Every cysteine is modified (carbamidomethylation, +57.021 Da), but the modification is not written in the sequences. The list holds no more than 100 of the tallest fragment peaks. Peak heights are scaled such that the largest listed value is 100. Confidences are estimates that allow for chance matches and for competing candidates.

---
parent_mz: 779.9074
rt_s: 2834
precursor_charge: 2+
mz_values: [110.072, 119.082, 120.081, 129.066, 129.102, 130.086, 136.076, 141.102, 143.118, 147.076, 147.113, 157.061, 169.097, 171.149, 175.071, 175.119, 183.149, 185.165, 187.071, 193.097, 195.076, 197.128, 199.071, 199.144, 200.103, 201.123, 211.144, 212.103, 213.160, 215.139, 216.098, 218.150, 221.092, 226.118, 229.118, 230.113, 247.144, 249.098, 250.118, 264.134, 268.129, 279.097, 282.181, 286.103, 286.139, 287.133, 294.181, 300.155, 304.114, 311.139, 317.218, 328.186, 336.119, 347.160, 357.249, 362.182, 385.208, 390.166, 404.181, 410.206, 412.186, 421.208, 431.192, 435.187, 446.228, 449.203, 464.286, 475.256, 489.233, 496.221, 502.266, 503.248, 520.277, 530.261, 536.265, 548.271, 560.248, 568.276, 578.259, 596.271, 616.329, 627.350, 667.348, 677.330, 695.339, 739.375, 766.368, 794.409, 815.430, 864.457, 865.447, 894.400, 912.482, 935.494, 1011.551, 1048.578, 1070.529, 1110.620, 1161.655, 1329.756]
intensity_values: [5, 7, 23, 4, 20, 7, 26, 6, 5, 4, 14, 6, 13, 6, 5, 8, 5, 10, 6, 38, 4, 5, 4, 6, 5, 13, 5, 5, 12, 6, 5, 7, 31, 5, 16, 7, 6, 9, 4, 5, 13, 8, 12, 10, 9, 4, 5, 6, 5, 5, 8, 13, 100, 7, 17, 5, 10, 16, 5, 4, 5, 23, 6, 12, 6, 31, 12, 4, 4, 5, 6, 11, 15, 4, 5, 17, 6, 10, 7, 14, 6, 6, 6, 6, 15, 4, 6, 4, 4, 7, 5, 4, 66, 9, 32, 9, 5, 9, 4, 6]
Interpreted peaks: y1 +K 147.11, y2 +A 218.15, y3 +V 317.22, y4 +F 464.29, y5 +Y 627.35, y7 +ST 815.43, y8 +P 912.48, y9 +V 1011.55, y10 +V 1110.62, b2 +GY 221.09, b3 +D 336.12, b4 +L 449.20, b5 +V 548.27, y1-H2O 129.10, y1-NH3 130.09, y2-NH3 201.12, b4-H2O 431.19, b5-H2O 530.26, a2 193.10, a4 421.21, a5 520.28, VV-CO internal 171.15, LV-CO internal 185.17, VP internal 197.13, VV internal 199.14, LV internal 213.16, DL internal 229.12, FV internal 247.14, PST-H2O internal 268.13, YD internal 279.10, PST internal 286.14, YF internal 311.14, DLV internal 328.19, VPST internal 385.21, YFV internal 410.21, TYF internal 412.19, PSTYF internal 596.27, PSTYFV internal 695.34, imm. F 120.08, imm. Y 136.08
Suggested sequence: GYDLVVPSTYFVAK
How sure: 90%
Modifications: none | Molecular formula: C75H111N15O21 | Monoisotopic mass: 1557.8079 Da | Precursor error: -4.9 ppm | Matched intensity: 64% | Backbone bonds with an ion: 11 of 13 | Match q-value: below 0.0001 | Protein's organism: Aliivibrio salmonicida | Observed mass: 1557.800 Da

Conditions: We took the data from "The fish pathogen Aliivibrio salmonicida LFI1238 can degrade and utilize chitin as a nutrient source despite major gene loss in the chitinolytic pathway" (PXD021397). The sample analysed here came from Aliivibrio salmonicida LFI1238. Recorded for this sample: strain: LFI1238; medium: minimal medium with 1% beta-chitin as sole carbon source; time: mid-exponential phase. Proteins were subjected to digestion with trypsin. Instrument = Q Exactive; fragmentation = HCD.